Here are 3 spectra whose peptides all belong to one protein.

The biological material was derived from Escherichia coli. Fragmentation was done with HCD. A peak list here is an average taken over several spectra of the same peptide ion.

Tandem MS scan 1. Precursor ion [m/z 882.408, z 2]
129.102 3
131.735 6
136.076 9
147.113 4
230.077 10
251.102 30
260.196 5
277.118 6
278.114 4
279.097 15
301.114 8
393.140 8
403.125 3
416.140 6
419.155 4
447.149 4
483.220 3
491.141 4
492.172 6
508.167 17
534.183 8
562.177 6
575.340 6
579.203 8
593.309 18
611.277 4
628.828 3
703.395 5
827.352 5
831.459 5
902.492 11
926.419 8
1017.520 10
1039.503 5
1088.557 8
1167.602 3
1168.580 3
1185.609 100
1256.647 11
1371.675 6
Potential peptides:
* DYNDAPADAQQSEVLK [99%]
Assignments:
129.102 3 y1-H2O
131.735 6 none
136.076 9 imm Y
147.113 4 y1
230.077 10 internal ND
251.102 30 a2
260.196 5 y2
277.118 6 none
278.114 4 internal YN
279.097 15 b2
301.114 8 internal NDA
393.140 8 b3
403.125 3 none
416.140 6 none
419.155 4 none
447.149 4 none
483.220 3 internal PADAQ
491.141 4 b4-NH3
492.172 6 none
508.167 17 b4
534.183 8 none
562.177 6 b5-NH3
575.340 6 y5
579.203 8 b5
593.309 18 y11^2
611.277 4 internal PADAQQ
628.828 3 y12^2
703.395 5 y6
827.352 5 none
831.459 5 y7
902.492 11 y8
926.419 8 none
1017.520 10 y9
1039.503 5 none
1088.557 8 y10
1167.602 3 y11-H2O
1168.580 3 y11-NH3
1185.609 100 y11
1256.647 11 y12
1371.675 6 y13

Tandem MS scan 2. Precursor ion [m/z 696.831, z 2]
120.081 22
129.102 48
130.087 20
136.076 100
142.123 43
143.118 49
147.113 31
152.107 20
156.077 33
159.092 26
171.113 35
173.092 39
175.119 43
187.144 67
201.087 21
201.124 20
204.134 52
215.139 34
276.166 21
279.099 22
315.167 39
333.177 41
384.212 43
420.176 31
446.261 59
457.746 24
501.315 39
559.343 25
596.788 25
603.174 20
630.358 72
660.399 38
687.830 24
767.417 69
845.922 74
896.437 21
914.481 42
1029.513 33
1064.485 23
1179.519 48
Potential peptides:
* EAYDFHEVVQR [99%]
Assignments:
120.081 22 imm F
129.102 48 none
130.087 20 none
136.076 100 imm Y
142.123 43 none
143.118 49 none
147.113 31 none
152.107 20 none
156.077 33 none
159.092 26 none
171.113 35 none
173.092 39 a2
175.119 43 y1
187.144 67 none
201.087 21 b2
201.124 20 none
204.134 52 none
215.139 34 none
276.166 21 none
279.099 22 none
315.167 39 none
333.177 41 none
384.212 43 y6^2
420.176 31 none
446.261 59 none
457.746 24 y7^2
501.315 39 y4
559.343 25 none
596.788 25 y9^2
603.174 20 none
630.358 72 y5
660.399 38 none
687.830 24 prec-H2O^2
767.417 69 y6
845.922 74 none
896.437 21 none
914.481 42 y7
1029.513 33 y8
1064.485 23 none
1179.519 48 none

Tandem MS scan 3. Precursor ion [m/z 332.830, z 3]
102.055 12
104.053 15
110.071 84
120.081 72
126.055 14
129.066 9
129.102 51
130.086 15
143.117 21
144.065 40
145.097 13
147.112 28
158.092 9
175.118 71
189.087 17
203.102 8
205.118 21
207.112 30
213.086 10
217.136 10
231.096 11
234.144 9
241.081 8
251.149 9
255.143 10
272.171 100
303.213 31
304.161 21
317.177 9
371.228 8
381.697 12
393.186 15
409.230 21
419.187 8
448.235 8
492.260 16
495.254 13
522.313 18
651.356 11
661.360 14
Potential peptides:
* DTEELHPR [99%]
Assignments:
102.055 12 imm E
104.053 15 none
110.071 84 imm H
120.081 72 none
126.055 14 none
129.066 9 none
129.102 51 none
130.086 15 none
143.117 21 none
144.065 40 none
145.097 13 none
147.112 28 none
158.092 9 y1-NH3
175.118 71 y1
189.087 17 a2
203.102 8 internal TE-CO
205.118 21 y3^2
207.112 30 none
213.086 10 internal TE-H2O
217.136 10 none
231.096 11 internal TE
234.144 9 none
241.081 8 none
251.149 9 internal LH
255.143 10 y2-NH3
272.171 100 y2
303.213 31 none
304.161 21 none
317.177 9 y5-H2O^2
371.228 8 none
381.697 12 y6-H2O^2
393.186 15 none
409.230 21 y3
419.187 8 none
448.235 8 none
492.260 16 none
495.254 13 none
522.313 18 y4
651.356 11 y5
661.360 14 none

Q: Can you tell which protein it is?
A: Isoleucine--tRNA ligase (ileS, P00956).

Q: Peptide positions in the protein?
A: DTEELHPR (481-488), EAYDFHEVVQR (704-714), DYNDAPADAQQSEVLK (872-887).

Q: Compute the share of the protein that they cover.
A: 35 of 938 residues covered (4%).